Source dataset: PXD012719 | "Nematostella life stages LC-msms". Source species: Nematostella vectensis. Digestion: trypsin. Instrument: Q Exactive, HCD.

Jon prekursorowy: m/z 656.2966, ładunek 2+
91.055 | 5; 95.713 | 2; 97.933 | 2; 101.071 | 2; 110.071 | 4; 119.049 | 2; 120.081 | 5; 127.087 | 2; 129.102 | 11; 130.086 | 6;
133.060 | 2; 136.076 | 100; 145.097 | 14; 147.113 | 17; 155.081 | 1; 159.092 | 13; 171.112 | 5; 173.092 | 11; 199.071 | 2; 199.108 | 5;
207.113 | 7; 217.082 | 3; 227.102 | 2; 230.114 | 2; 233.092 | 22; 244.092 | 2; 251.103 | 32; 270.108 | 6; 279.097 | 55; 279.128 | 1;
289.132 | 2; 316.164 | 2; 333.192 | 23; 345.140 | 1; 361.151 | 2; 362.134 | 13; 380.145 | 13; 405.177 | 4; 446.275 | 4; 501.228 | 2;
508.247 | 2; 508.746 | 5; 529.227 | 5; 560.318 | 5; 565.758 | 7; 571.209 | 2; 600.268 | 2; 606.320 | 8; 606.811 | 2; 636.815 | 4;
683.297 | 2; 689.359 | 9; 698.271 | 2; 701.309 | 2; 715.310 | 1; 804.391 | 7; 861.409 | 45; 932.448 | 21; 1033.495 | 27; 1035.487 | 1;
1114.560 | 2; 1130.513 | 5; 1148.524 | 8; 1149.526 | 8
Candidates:
1. YDTAGDENLWK (99%)
Mods: none | Chemical formula: C58H82N14O21 | Calculated mass: 1310.5779 Da | Precursor mass error: +0.6 ppm | Share of listed intensity explained: 80% | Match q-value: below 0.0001 | From protein: RanBD1 domain-containing protein (NEMVEDRAFT_v1g185023, A7S303) | Precursor neutral mass: 1310.579 Da
Peak assignments: y1 = 147.113, y2 = 333.192, y3 = 446.275, y4 = 560.318, y5 = 689.359, y6 = 804.391, y7 = 861.409, y8 = 932.448, y9 = 1033.495, y10 = 1148.524, b2 = 279.097, b3 = 380.145, y1-H2O = 129.102, y1-NH3 = 130.086, y2-NH3 = 316.164, y9-H2O^2 = 508.247, y10-H2O = 1130.513, y10-H2O^2 = 565.758, b3-H2O = 362.134, a2 = 251.103, int. TA-CO = 145.097, int. TA-H2O = 155.081, int. TA = 173.092, int. DT-H2O = 199.071, int. DT = 217.082, int. TAG = 230.114, int. EN = 244.092, int. DTAG = 345.140, immonium Y = 136.076, immonium W = 159.092, y10+i = 1149.526